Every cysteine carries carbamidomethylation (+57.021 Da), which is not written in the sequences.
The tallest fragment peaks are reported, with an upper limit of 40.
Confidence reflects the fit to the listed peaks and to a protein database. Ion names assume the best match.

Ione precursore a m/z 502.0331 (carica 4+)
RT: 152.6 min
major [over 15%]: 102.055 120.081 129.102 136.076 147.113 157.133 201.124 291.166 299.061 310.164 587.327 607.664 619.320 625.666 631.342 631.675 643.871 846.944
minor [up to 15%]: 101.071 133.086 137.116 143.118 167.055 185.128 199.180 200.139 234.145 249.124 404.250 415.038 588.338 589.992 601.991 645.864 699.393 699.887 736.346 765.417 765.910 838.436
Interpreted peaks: 147.113 (y1 +K), 234.145 (y2 +S), 291.166 (y3 +G), 404.250 (y4 +L), 587.327 (y10^2), 643.871 (y11^2 +L), 765.417 (y13^2 +N[Deamidated]Q), 846.944 (y14^2 +Y), 607.664 (y15^3 +K), 631.342 (y16^3 +A), 185.128 (b2 +LA), 129.102 (y1-H2O), 838.436 (y14-NH3^2), 157.133 (a2), 101.071 (imm Q), 102.055 (imm E), 136.076 (imm Y), 631.675 (y16^3 13C)
Call: LAKYN[Deamidated]QLLRIEEELGSK
Match confidence: medium, 75%
Close rivals: LAKYNQ[Deamidated]LLRIEEELGSK - very low, 25%
Positional isomers that this scan does not fully resolve.
Species: Homo sapiens | Observed mass: 2004.103 Da

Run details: Source species: Homo sapiens. Experimental condition: material: prostate tissue (FFPE radical prostatectomy); extract: whole cell protein extract, SAX fractionated; method: Super-SILAC spike-in reference, Q Exactive. The proteins were cleaved with trypsin. The data were collected using HCD fragmentation.